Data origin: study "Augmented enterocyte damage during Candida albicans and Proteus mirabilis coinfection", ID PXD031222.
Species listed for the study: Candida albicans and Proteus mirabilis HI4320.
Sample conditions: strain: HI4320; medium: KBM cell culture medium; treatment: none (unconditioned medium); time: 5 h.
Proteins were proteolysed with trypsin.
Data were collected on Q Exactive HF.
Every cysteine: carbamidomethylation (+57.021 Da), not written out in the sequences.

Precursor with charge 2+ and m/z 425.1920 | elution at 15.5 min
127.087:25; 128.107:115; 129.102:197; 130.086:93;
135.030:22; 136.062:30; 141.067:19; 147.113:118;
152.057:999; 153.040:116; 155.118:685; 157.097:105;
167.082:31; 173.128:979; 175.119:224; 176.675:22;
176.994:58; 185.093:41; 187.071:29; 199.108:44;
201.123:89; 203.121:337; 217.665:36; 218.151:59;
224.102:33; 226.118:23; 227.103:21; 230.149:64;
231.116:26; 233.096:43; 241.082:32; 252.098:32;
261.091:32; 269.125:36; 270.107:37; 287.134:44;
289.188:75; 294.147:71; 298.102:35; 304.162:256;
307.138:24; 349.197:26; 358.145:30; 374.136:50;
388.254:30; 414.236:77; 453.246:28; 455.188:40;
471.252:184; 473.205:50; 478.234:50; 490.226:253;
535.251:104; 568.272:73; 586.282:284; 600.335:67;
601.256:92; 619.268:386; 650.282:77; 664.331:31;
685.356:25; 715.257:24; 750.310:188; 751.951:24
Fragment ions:
| m/z | ion |
|---|---|
| 175.119 | y1 |
| 304.162 | y2 |
| 490.226 | y4 |
| 619.268 | y5 |
| 750.310 | y6 |
| 231.116 | b2 |
| 287.134 | y2-NH3 |
| 601.256 | y5-H2O |
| 203.121 | a2 |
Top candidate: VMEGEER
Estimated confidence: near certain, 99%
Could also be: -
Modifications: none; Formula: C33H56N10O14S; Precursor error: -0.4 ppm; Explained intensity: 24%; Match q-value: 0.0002; Precursor neutral mass: 848.369 Da; Residues whose order the peaks leave open: G4-E5